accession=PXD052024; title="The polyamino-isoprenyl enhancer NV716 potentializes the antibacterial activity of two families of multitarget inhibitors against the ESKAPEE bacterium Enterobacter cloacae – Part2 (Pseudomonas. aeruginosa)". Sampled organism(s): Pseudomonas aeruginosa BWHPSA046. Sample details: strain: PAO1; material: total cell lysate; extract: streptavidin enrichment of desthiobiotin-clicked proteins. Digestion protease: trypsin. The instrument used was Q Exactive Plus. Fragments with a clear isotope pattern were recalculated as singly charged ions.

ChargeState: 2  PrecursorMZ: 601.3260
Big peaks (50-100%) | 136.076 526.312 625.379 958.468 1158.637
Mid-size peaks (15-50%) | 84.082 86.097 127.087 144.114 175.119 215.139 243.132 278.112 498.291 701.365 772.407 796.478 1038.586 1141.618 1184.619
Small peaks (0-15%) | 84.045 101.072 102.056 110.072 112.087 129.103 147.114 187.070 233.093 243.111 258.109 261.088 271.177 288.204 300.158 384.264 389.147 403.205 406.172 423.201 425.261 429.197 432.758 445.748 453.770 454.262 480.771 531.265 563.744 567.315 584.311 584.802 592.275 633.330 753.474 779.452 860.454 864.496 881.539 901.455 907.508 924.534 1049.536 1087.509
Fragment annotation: 175.119: y1, 288.204: y2, 425.261: y3, 526.312: y4, 625.379: y5, 796.478: y6, 924.534: y7, 1038.586: y8, 278.112: b2, 406.172: b3, 271.177: y2-NH3, 779.452: y6-NH3, 907.508: y7-NH3, 453.770: y7-H2O(2+), 454.262: y7-NH3(2+), 261.088: b2-NH3, 389.147: b3-NH3, 84.045: Q-NH3 immonium, 86.097: L/I immonium, 101.072: Q immonium, 110.072: H immonium, 112.087: R-NH3 immonium, 136.076: Y immonium
Peptide: YNQK(carb)VTHLR
Confidence: good
Also possible: none found
Calculated mass: 1200.6364 Da; Error: +0.9 ppm; Share of listed intensity explained: 42%; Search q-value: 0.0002; From protein: Probable malate:quinone oxidoreductase 2 (mqo2, Q9HVF1); Position in protein: 206-214; Taxon: Pseudomonas aeruginosa; Measured neutral mass: 1200.637 Da; Stretches of unproven order: none